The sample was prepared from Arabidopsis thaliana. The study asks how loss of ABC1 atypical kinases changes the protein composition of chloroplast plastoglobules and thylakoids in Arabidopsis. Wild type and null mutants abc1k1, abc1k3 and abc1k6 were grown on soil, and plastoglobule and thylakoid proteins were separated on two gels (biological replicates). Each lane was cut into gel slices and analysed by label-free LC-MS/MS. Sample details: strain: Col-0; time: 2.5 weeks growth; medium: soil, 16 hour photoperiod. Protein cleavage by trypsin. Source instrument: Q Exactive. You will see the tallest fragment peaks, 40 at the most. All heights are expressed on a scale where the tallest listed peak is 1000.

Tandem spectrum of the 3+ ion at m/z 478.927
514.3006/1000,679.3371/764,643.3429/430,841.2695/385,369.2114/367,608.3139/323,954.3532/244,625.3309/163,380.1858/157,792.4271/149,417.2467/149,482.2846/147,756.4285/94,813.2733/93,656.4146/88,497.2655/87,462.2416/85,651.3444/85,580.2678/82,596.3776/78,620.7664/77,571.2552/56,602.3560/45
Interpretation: HELVEAIEPLER
Reliability: 99%
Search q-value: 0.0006
Observed mass: 1433.759 Da
Residues whose order the peaks leave open: H1-A6, L10-R12
Labelled peaks:
514.3006/1000 y4,679.3371/764 b6,643.3429/430 y5,841.2695/385 ?,369.2114/367 ?,608.3139/323 ?,954.3532/244 ?,625.3309/163 y5-H2O,380.1858/157 ?,792.4271/149 b7,417.2467/149 y3,482.2846/147 ?,756.4285/94 y6,813.2733/93 ?,656.4146/88 ?,497.2655/87 ?,462.2416/85 ?,651.3444/85 a6,580.2678/82 ?,596.3776/78 ?,620.7664/77 ?,571.2552/56 ?,602.3560/45 ?